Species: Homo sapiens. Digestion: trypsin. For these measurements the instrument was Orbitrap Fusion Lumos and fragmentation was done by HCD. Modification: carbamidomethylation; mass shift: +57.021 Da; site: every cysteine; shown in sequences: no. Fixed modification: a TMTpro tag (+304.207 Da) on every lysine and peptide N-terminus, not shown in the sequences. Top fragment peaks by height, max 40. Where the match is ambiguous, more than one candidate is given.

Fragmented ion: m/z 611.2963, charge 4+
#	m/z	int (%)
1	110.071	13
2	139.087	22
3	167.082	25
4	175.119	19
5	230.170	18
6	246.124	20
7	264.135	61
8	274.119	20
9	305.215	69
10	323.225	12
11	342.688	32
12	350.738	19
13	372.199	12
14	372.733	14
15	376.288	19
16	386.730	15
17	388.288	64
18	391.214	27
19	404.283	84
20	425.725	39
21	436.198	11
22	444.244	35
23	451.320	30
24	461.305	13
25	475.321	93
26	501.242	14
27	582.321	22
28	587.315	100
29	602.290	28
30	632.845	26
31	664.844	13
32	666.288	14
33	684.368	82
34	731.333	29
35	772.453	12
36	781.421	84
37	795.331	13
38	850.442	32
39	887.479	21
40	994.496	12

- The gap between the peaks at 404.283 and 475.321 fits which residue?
  Gap 71.038: alanine (A), residue mass 71.037.

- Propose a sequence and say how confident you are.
  VALS(+79.97)DDETKETENM(+15.99)R
Posterior probability: 99%
Alternative assignments: none

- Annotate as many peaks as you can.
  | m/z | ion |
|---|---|
| 175.119 | y1 |
| 274.119 | y4-H2O²⁺ |
| 305.215 | intact tag |
| 372.199 | y3-CH4SO |
| 376.288 | a1 |
| 404.283 | b1 |
| 436.198 | y3 |
| 475.321 | b2 |
| 501.242 | y4-CH4SO |
| 602.290 | y5-CH4SO |
| 632.845 | y8-CH4SO²⁺ |
| 664.844 | y8²⁺ |
| 666.288 | y5 |
| 731.333 | y6-CH4SO |
| 772.453 | b5-H3PO4 |
| 795.331 | y6 |
| 887.479 | b6-H3PO4 |